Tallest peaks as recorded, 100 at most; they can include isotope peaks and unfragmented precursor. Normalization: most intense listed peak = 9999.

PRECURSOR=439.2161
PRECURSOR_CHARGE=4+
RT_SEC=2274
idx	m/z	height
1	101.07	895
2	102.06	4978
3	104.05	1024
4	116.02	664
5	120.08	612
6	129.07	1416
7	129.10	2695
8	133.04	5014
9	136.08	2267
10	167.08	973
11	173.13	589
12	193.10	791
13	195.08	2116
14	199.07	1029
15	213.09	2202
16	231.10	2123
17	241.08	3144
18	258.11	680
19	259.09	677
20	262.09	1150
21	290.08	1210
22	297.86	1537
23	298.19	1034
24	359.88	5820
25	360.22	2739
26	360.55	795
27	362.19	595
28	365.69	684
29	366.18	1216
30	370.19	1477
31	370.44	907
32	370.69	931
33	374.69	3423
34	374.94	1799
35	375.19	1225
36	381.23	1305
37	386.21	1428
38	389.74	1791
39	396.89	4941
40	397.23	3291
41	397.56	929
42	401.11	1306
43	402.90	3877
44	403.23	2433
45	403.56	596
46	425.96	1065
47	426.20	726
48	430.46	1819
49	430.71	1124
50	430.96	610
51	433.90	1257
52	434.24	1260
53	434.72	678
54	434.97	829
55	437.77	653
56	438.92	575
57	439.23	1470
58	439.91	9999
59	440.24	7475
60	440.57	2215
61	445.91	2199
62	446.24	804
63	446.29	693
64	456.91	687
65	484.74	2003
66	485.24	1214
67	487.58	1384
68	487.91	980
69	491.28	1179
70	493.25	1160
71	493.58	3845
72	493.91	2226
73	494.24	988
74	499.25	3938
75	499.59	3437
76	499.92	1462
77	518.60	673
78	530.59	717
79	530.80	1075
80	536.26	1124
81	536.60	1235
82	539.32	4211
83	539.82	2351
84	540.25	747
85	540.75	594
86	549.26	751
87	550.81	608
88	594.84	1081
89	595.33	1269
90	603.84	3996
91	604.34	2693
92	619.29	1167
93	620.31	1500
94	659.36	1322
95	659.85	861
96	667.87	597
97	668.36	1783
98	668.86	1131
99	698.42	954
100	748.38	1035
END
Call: KEQLGTEGYQEMGRK (prob. 90%)
Precursor error: -6.4 ppm
Matched intensity: 19%
Bond coverage: 7 of 14
Precursor neutral mass: 1752.835 Da
Residues whose order the peaks leave open: K1-Q3, L4-T6, G8-Y9, M12-R14
Fragment annotation: 101.07: Imm-Q, 102.06: Imm-E, 104.05: Imm-M, 129.10: y1-18, 136.08: Imm-Y, 365.69: y6-18(2+), 366.18: y6-17(2+), 374.69: y6(2+), 375.19: y6(2+) M+1, 386.21: b3, 434.72: parent-18(4+), 434.97: parent-17(4+), 484.74: y8(2+), 485.24: y8(2+) M+1, 491.28: y4, 536.60: b14(3+), 540.25: y9-18(2+), 540.75: y9-18(2+) M+1, 549.26: y9(2+), 619.29: y11-18(2+), 620.31: y5, 748.38: y6

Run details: The sample: material: tempeh; extract: SDS lysate, S-Trap tryptic peptides. The proteins had been digested by trypsin. Run on Orbitrap Exploris 480, fragmented with HCD.